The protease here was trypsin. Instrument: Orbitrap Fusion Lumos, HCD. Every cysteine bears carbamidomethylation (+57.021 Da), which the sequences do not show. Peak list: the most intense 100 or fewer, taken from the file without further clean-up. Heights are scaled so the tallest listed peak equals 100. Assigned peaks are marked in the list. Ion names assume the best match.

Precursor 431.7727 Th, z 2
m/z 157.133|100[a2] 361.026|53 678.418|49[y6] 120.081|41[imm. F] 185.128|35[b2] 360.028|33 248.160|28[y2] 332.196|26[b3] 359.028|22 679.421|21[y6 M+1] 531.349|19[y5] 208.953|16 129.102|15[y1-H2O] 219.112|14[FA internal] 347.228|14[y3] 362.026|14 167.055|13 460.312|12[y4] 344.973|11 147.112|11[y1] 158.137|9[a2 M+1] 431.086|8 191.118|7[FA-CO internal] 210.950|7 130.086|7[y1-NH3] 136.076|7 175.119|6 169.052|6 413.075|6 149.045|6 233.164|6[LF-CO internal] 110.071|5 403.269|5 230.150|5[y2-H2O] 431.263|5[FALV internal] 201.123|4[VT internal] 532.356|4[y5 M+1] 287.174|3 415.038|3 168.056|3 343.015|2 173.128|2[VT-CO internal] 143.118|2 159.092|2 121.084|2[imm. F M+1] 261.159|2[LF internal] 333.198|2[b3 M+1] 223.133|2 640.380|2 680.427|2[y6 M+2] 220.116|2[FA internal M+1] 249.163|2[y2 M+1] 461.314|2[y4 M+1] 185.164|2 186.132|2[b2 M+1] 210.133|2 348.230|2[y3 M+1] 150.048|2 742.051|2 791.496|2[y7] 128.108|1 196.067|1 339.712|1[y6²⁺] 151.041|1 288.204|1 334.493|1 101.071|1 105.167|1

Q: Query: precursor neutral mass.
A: Neutral mass: 861.531 Da; formula: (m/z − 1.00728) × 2.

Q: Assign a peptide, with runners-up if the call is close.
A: ALFALVTK
Probability: 0.99

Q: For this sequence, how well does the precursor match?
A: Against the calculated m/z of 431.7735, the error is -1.8 ppm.

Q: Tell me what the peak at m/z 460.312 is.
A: The ion y4 gives the peak at m/z 460.312; it corresponds to the last 4 residues (LVTK), charge 1+.

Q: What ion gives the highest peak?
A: The peak at m/z 157.133 is assigned to a2, which represents the first 2 residues (AL), charge 1+, minus CO.

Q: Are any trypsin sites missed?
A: No.